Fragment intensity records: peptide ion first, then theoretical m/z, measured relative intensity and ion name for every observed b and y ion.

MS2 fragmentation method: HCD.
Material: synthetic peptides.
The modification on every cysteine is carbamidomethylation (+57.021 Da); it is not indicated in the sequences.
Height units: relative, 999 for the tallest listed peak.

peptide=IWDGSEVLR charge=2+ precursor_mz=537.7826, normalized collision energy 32
	961.474 (340) (y8)
	775.394 (999) (y7)
	660.367 (370) (y6)
	603.346 (40) (y5)
	516.314 (20) (y4)
	415.198 (20) (b3)
	387.271 (40) (y3)
	300.171 (110) (b2)
	288.203 (30) (y2)
	175.119 (100) (y1)

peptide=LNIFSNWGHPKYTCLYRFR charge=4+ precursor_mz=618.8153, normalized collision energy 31
	1066.518 (146) (y16(2+))
	992.984 (292) (y15(2+))
	949.468 (122) (y14(2+))
	892.446 (195) (y13(2+))
	799.406 (585) (y12(2+))
	787.057 (49) (y18(3+))
	770.896 (244) (y11(2+))
	749.042 (207) (y17(3+))
	711.348 (999) (y16(3+))
	702.366 (962) (y10(2+))
	662.325 (840) (y15(3+))
	653.840 (61) (y9(2+))
	633.314 (195) (y14(3+))
	595.300 (183) (y13(3+))
	589.792 (61) (y8(2+))
	533.273 (49) (y12(3+))
	514.266 (37) (y11(3+))
	508.261 (37) (y7(2+))
	341.218 (122) (b3)
	228.134 (987) (b2)
	175.119 (110) (y1)

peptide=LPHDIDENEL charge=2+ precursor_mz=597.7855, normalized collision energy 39
	1063.469 (40) (b9)
	934.427 (180) (b8)
	820.384 (220) (b7)
	732.341 (10) (y6)
	691.341 (320) (b6)
	576.314 (240) (b5)
	532.238 (70) (b9(2+))
	463.230 (999) (b4)
	410.695 (30) (b7(2+))
	348.203 (360) (b3)
	346.174 (140) (b6(2+))
	261.145 (30) (y2)
	211.144 (150) (b2)
	132.102 (959) (y1)

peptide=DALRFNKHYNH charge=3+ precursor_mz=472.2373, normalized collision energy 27
	845.463 (440) (b7)
	717.368 (180) (b6)
	698.337 (20) (y5)
	650.339 (50) (y10(2+))
	630.318 (300) (b10(2+))
	614.820 (340) (y9(2+))
	603.325 (60) (b5)
	573.296 (130) (b9(2+))
	570.242 (480) (y4)
	558.278 (90) (y8(2+))
	491.764 (140) (b8(2+))
	480.228 (30) (y7(2+))
	456.257 (100) (b4)
	433.183 (480) (y3)
	423.235 (20) (b7(2+))
	406.694 (30) (y6(2+))
	349.672 (80) (y5(2+))
	300.155 (30) (b3)
	285.625 (999) (y4(2+))
	270.120 (160) (y2)
	228.632 (10) (b4(2+))
	187.071 (160) (b2)
	156.077 (809) (y1)

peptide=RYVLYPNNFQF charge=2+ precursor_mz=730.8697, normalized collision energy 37
	1167.595 (80) (b9)
	1020.526 (450) (b8)
	906.483 (250) (b7)
	792.440 (10) (b6)
	766.352 (40) (y6)
	695.388 (999) (b5)
	584.301 (30) (b9(2+))
	532.324 (380) (b4)
	510.767 (20) (b8(2+))
	419.240 (110) (b3)
	320.172 (30) (b2)
	294.145 (60) (y2)
	166.086 (170) (y1)

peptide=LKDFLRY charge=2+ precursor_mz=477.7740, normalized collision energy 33
	841.457 (140) (y6)
	713.362 (999) (y5)
	598.335 (240) (y4)
	451.266 (40) (y3)
	421.232 (230) (y6(2+))
	387.237 (10) (b6(2+))
	357.213 (30) (b3)
	338.182 (20) (y2)
	242.186 (50) (b2)